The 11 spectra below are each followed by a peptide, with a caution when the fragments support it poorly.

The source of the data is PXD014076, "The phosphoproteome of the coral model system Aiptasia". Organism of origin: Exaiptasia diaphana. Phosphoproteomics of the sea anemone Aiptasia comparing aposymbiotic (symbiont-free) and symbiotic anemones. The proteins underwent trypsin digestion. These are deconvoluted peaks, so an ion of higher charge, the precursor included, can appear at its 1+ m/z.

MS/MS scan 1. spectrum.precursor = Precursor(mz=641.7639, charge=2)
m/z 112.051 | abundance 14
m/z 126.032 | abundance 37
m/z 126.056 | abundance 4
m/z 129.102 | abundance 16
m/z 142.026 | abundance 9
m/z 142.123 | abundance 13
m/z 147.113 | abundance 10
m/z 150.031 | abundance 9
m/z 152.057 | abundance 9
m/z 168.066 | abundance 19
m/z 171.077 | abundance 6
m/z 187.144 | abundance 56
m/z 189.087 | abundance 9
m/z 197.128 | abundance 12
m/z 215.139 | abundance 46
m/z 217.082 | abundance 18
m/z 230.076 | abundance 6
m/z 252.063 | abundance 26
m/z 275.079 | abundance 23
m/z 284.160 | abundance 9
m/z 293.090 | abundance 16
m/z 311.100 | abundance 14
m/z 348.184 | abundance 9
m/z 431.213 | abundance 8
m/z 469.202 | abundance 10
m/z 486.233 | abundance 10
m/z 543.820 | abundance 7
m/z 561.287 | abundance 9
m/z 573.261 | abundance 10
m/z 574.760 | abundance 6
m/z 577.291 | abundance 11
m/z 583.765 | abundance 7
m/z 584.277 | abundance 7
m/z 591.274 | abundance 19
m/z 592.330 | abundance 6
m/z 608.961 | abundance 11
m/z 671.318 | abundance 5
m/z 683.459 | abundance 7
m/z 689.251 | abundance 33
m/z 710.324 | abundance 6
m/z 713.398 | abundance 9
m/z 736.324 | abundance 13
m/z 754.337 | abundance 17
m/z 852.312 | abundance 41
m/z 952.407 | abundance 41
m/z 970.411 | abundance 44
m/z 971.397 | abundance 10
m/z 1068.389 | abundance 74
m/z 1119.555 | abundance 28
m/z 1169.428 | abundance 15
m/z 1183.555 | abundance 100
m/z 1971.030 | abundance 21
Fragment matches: 147.113: y1 +K, 348.184: y3 +NS, 689.251: y6 +SSS(+79.97), 852.312: y7 +Y, 1068.389: y9 +SE, 1169.428: y10 +T, 215.139: b2 +LT, 431.213: b4 +SE, 129.102: y1-18, 591.274: y6-98, 754.337: y7-98, 970.411: y9-98, 197.128: b2-18, 284.160: b3-18, 187.144: a2, 171.077: internal-TS-18, 189.087: internal-TS, 217.082: internal-SE
Peptide call: LTSEYSSS(+79.97)NSK (outside chance, 35%) or LTSEYSS(+79.97)SNSK (outside chance, 25%) or LTSEYS(+79.97)SSNSK (outside chance, 20%) or LTSEYSSSNS(+79.97)K (outside chance, 20%)

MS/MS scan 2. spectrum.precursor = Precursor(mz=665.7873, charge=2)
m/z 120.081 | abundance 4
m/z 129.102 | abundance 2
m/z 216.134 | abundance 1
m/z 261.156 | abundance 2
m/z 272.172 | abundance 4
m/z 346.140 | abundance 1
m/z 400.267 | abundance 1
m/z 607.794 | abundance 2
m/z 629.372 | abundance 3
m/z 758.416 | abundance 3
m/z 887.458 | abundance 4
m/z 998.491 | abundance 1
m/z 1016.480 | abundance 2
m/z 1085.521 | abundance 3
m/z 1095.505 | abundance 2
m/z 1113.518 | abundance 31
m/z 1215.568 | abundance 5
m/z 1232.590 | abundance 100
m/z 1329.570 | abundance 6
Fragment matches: 272.172: y2 +PR, 400.267: y3 +K, 629.372: y5 +TQ, 758.416: y6 +E, 887.458: y7 +E, 998.491: y8-18, 1085.521: y9-98, 346.140: b3-98, 120.081: Imm-F
Peptide call: FS(+79.97)EEETQKPR (probable, 90%)
Monoisotopic mass: 1329.5602 Da

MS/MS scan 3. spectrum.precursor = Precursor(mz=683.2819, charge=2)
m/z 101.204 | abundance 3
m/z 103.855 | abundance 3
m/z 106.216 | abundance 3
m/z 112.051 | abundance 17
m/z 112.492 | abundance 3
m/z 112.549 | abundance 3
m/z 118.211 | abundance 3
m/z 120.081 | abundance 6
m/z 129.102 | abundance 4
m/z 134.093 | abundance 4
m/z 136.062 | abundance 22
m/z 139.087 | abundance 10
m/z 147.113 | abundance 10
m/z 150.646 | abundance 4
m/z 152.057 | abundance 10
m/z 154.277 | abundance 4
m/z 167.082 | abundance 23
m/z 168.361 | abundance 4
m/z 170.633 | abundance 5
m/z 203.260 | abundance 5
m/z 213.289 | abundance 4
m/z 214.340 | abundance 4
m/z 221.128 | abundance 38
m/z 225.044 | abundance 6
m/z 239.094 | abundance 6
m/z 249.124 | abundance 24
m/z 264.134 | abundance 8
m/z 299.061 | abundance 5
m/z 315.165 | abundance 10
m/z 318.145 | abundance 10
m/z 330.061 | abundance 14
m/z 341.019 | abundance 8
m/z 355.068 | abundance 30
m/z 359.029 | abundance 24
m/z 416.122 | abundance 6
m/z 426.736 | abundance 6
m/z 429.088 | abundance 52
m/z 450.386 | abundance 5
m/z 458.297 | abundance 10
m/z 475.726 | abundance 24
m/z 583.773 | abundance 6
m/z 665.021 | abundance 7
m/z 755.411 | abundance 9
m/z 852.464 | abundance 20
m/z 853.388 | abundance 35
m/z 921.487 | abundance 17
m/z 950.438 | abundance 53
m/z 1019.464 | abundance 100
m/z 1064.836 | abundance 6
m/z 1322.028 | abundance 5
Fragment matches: 147.113: y1 +K, 458.297: y4 +PTL, 853.388: y7 +PMS(+79.97), 950.438: y8 +P, 475.726: y8^2, 249.124: b2 +TF, 416.122: b3 +S(+79.97), 129.102: y1-18, 755.411: y7-98, 852.464: y8-98, 426.736: y8-98^2, 1019.464: y9-98, 583.773: y10-98^2, 318.145: b3-98, 221.128: a2, 120.081: Imm-F
Peptide call: TFS(+79.97)PPMS(+79.97)PTLK (secure, 98%)
Monoisotopic mass: 1364.5489 Da

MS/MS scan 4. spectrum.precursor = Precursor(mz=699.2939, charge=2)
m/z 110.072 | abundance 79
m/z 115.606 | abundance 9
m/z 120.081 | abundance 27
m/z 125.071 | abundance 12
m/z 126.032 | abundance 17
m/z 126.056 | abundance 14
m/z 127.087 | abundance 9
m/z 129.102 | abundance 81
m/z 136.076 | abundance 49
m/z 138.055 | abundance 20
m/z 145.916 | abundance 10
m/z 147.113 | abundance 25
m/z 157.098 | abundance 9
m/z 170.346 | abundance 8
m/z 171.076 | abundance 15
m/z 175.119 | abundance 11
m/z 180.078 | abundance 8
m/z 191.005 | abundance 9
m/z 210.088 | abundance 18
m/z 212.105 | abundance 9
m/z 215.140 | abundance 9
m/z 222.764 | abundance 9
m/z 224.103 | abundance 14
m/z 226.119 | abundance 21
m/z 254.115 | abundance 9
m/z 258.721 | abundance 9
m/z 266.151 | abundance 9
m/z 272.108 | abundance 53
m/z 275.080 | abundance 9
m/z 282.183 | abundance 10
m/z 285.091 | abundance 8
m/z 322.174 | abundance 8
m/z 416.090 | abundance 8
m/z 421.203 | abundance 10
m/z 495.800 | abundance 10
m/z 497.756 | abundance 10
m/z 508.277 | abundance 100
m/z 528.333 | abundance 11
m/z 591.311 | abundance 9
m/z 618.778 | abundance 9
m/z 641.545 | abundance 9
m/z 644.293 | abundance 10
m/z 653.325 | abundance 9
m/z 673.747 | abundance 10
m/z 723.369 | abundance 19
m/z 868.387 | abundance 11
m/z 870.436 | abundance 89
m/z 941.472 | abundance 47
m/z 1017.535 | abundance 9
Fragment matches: 147.113: y1 +K, 508.277: y4 +PTY, 723.369: y6 +NT, 870.436: y7 +F, 941.472: y8 +A, 129.102: y1-18, 591.311: y5-18, 120.081: Imm-F, 136.076: Imm-Y
Peptide call: AS(+79.97)SMAFNTPTYK (uncertain, 60%) or ASS(+79.97)MAFNTPTYK (outside chance, 30%)

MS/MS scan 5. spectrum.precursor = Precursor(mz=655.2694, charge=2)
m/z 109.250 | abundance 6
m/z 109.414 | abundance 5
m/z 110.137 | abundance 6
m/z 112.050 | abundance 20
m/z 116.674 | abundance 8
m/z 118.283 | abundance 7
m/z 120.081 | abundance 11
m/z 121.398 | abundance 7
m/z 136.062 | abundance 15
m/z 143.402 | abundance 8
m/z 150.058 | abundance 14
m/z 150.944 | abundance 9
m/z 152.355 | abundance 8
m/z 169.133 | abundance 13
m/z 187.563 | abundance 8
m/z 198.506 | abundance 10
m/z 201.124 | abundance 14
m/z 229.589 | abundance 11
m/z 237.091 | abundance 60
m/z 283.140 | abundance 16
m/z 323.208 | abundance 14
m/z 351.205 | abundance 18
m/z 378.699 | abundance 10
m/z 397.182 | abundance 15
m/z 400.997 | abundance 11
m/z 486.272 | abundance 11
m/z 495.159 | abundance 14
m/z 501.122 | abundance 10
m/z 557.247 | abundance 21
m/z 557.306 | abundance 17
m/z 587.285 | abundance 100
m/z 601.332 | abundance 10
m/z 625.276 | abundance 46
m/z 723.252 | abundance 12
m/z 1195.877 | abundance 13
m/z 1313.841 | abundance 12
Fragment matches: 150.058: y1 +M, 237.091: y2 +S, 587.285: y6, 495.159: b4, 723.252: b6 +PM, 283.140: b3-98, 397.182: b4-98, 625.276: b6-98, 351.205: internal-PGPV
Peptide call: NS(+79.97)VNPMPGPVSM (probable, 90%)
Monoisotopic mass: 1308.5244 Da

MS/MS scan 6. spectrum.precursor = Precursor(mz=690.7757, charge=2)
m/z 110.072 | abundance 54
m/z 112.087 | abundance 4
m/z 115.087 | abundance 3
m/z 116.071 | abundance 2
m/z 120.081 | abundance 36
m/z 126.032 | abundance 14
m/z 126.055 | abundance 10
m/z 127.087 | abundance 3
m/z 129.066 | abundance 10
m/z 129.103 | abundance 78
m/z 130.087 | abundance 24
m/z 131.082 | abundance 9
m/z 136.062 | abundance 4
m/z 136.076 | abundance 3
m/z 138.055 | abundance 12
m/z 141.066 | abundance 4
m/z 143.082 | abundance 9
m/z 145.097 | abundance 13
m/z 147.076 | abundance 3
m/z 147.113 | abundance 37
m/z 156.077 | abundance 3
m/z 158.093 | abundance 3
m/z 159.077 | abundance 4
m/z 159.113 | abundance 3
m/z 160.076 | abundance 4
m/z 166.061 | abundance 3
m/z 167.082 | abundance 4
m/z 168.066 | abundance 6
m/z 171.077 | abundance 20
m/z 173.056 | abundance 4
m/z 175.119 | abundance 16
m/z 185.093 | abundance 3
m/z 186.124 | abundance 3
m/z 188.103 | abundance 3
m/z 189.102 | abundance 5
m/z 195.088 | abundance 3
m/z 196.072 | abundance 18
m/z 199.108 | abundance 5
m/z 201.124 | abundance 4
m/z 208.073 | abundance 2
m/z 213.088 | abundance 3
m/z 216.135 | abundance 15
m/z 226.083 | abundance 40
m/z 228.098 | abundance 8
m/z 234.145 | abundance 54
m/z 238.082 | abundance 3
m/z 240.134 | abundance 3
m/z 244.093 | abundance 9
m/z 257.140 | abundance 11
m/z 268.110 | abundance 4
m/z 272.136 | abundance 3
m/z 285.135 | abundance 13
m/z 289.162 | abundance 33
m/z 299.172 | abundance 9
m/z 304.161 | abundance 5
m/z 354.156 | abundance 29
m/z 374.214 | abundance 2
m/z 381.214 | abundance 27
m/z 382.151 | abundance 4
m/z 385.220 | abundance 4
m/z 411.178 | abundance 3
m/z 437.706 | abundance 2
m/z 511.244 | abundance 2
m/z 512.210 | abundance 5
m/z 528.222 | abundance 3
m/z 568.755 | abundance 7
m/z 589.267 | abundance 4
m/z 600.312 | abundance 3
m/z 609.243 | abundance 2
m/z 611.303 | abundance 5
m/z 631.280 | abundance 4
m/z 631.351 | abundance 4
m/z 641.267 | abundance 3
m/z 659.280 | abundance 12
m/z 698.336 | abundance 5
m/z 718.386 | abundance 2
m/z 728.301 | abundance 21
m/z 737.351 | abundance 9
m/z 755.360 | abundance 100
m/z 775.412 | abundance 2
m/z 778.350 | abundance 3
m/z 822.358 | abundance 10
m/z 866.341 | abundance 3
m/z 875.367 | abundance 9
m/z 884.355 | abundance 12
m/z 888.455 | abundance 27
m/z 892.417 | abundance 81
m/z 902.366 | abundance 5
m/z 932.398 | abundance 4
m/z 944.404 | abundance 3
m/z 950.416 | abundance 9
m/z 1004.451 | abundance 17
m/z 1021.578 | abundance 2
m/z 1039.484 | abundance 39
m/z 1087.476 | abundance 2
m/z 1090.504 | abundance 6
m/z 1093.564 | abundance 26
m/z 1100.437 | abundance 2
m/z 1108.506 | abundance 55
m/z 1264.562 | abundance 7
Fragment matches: 147.113: y1 +K, 234.145: y2 +S, 381.214: y3 +F, 611.303: y5 +TE, 698.336: y6 +S, 755.360: y7 +G, 892.417: y8 +H, 1039.484: y9 +F, 129.103: y1-18, 130.087: y1-17, 216.135: y2-18, 737.351: y7-18, 437.706: y8-18^2, 511.244: y9-18^2, 1108.506: y10-18, 244.093: b3-98, 528.222: b5-98, 902.366: b9-98, 195.088: internal-HG, 257.140: internal-FH-28, 285.135: internal-FH, 110.072: Imm-H, 120.081: Imm-F
Peptide call: S(+79.97)SSFHGSTEFSK (favoured, 65%) or SSS(+79.97)FHGSTEFSK (outside chance, 20%) or SS(+79.97)SFHGSTEFSK (outside chance, 15%)

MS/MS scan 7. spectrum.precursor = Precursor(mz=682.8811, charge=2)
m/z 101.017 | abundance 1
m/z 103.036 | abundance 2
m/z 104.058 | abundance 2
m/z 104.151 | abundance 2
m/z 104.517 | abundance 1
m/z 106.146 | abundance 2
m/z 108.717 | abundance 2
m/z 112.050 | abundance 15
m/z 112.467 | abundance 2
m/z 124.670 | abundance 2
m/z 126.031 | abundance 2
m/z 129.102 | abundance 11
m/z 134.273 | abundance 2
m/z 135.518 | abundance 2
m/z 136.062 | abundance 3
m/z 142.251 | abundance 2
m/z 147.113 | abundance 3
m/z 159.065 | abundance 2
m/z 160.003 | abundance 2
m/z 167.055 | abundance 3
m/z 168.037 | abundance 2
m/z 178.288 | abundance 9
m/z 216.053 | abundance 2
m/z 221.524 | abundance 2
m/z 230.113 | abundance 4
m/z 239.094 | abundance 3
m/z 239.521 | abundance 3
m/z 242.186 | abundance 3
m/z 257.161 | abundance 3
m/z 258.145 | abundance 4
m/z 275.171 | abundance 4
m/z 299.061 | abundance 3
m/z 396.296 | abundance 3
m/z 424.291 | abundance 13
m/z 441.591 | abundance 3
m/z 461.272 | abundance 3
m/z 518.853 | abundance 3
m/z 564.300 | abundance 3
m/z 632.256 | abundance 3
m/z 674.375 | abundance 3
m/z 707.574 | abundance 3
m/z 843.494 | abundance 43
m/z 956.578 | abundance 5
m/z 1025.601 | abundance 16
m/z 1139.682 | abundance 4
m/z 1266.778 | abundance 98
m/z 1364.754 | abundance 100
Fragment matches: 147.113: y1 +K, 275.171: y2 +Q, 461.272: y4 +SV, 843.494: y8, 956.578: y9 +L, 242.186: b2 +KI, 129.102: y1-18, 257.161: y2-18, 258.145: y2-17, 1025.601: y10-98, 424.291: b4-98, 674.375: prec-17^2, 1364.754: prec
Peptide call: KIS(+79.97)LPATLSVQK (secure, 99%)
Monoisotopic mass: 1363.7476 Da

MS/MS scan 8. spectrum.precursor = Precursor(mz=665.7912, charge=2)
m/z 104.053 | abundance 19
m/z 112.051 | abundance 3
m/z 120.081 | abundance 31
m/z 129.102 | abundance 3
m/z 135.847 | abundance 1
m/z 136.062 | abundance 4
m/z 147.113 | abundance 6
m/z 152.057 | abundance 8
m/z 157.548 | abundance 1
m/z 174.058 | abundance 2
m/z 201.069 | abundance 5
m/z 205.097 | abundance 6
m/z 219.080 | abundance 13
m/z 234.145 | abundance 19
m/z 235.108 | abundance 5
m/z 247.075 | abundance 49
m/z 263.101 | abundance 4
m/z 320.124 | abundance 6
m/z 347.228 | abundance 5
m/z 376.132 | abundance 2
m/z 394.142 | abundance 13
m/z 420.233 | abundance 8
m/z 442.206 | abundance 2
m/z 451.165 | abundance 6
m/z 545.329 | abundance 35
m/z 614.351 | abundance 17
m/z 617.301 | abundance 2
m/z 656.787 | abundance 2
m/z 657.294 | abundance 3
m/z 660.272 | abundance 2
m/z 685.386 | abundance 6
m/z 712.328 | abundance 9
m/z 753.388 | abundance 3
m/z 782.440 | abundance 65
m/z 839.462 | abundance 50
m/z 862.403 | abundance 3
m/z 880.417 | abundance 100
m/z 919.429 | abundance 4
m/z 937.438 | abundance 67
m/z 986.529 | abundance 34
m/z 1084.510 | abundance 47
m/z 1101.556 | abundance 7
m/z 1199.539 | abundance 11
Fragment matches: 147.113: y1 +K, 234.145: y2 +S, 347.228: y3 +L, 545.329: y5 +PT, 712.328: y6 +S(+79.97), 880.417: y8 +PA, 937.438: y9 +G, 1084.510: y10 +F, 1199.539: y11 +D, 247.075: b2 +MD, 394.142: b3 +F, 451.165: b4 +G, 129.102: y1-18, 614.351: y6-98, 685.386: y7-98, 782.440: y8-98, 862.403: y8-18, 839.462: y9-98, 919.429: y9-18, 420.233: y9-98^2, 986.529: y10-98, 1101.556: y11-98, 376.132: b3-18, 219.080: a2, 656.787: prec-18^2, 205.097: internal-FG, 235.108: internal-DF-28, 263.101: internal-DF, 320.124: internal-DFG, 104.053: Imm-M, 120.081: Imm-F, 657.294: prec-18^2 M+1
Peptide call: MDFGPAS(+79.97)PTLSK (secure, 99%)
Monoisotopic mass: 1329.5676 Da

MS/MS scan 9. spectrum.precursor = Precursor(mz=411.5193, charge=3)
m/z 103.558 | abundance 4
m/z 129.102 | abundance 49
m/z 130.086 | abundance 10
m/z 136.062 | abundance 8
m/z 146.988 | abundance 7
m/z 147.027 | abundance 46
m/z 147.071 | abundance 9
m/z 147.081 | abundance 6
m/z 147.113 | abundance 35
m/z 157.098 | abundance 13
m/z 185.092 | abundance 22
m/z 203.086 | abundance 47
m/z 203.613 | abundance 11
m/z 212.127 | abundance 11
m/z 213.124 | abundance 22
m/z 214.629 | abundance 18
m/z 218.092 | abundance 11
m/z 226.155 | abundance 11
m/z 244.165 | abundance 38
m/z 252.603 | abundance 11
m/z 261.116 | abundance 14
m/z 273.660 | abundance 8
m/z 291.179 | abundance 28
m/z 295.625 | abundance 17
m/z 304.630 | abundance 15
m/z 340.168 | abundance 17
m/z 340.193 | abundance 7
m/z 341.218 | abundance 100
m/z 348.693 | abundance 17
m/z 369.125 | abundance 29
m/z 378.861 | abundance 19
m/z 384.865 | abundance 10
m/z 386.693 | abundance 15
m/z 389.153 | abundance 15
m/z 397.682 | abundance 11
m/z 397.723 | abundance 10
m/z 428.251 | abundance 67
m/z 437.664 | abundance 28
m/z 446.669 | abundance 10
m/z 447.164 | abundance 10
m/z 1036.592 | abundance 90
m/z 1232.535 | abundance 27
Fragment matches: 147.113: y1 +K, 244.165: y2 +P, 341.218: y3 +P, 428.251: y4 +S, 214.629: y4^2, 446.669: b7^2, 129.102: y1-18, 130.086: y1-17, 226.155: y2-18, 218.092: b3-17^2, 261.116: b4-98^2, 304.630: b5-98^2, 397.682: b7-98^2, 437.664: b7-18^2, 378.861: prec-98^3, 1232.535: prec
Peptide call: KRS(+79.97)S(+79.97)SVSPPK (favoured, 80%) or KRSS(+79.97)S(+79.97)VSPPK (outside chance, 10%) or KRS(+79.97)SS(+79.97)VSPPK (outside chance, 10%)

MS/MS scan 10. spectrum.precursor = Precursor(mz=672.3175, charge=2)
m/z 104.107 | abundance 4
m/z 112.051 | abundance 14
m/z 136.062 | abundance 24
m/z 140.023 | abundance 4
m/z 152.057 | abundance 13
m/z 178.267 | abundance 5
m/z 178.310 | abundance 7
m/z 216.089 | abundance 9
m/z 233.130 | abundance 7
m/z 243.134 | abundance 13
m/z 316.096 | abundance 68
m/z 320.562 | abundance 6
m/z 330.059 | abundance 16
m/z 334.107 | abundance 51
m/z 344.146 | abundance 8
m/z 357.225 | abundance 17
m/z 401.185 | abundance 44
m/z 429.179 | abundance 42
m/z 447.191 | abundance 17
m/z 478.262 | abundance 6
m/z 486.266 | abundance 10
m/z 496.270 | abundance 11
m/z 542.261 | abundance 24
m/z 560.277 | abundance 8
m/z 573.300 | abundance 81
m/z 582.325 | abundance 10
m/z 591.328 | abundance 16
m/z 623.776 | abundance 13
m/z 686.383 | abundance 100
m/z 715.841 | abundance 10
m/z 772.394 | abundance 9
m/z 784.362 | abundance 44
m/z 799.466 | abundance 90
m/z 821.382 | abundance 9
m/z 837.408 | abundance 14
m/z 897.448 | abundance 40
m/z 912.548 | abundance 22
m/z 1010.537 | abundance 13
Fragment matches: 784.362: y6, 897.448: y7 +L, 1010.537: y8 +I, 334.107: b3 +EGM(+15.99), 447.191: b4 +I, 560.277: b5 +L, 357.225: y3-98, 486.266: y4-98, 573.300: y5-98, 686.383: y6-98, 799.466: y7-98, 912.548: y8-98, 316.096: b3-18, 429.179: b4-18, 542.261: b5-18, 243.134: internal-EL
Peptide call: EGM(+15.99)ILLSELS(+79.97)R (secure, 98%)
Monoisotopic mass: 1342.6204 Da

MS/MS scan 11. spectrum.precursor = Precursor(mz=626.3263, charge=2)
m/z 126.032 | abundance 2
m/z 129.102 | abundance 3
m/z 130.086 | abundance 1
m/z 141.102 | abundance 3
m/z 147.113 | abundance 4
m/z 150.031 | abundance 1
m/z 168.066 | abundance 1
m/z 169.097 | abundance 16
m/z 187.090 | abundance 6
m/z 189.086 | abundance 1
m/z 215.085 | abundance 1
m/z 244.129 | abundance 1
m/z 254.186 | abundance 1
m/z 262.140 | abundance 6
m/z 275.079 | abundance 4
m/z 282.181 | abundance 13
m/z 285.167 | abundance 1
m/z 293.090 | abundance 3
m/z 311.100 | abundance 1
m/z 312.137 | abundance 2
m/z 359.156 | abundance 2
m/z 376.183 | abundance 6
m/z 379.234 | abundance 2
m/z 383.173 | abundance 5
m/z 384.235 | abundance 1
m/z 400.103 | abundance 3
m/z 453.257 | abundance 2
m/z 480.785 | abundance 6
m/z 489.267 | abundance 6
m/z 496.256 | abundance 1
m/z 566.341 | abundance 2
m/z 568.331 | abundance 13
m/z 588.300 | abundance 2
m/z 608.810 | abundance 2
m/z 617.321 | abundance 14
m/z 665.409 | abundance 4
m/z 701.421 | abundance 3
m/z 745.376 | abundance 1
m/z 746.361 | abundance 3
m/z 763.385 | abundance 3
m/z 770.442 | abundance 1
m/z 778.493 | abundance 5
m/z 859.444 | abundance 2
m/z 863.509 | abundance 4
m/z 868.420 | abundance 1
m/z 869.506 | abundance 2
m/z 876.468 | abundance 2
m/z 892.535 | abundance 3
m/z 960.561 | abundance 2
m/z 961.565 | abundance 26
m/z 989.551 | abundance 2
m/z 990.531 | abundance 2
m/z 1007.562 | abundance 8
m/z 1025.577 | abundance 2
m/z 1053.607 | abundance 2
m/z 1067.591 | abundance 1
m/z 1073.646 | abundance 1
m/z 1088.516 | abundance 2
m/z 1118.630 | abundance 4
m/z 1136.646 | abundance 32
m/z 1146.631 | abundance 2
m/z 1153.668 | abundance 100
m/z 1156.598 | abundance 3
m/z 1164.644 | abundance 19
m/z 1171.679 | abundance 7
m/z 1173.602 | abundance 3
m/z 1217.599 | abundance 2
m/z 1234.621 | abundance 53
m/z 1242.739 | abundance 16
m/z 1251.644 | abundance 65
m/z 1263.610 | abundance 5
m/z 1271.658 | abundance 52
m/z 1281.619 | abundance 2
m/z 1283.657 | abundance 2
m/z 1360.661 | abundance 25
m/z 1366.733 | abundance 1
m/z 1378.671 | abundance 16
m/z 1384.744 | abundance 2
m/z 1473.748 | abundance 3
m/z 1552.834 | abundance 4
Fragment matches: 147.113: y1 +K, 262.140: y2 +D, 376.183: y3 +N, 489.267: y4 +L, 701.421: y6 +LV, 868.420: y7 +S(+79.97), 285.167: b2 +QR, 384.235: b3 +V, 763.385: b6 +S(+79.97)LV, 876.468: b7 +L, 129.102: y1-18, 130.086: y1-17, 244.129: y2-18, 359.156: y3-17, 770.442: y7-98, 869.506: y8-98, 453.257: b4-98, 566.341: b5-98, 665.409: b6-98, 745.376: b6-18, 746.361: b6-17, 778.493: b7-98, 859.444: b7-17, 892.535: b8-98, 1007.562: b9-98, 1088.516: b9-17, 617.321: prec-18^2, 1251.644: prec
Peptide call: QRVS(+79.97)LVLNDK (probable, 90%)
Monoisotopic mass: 1250.6384 Da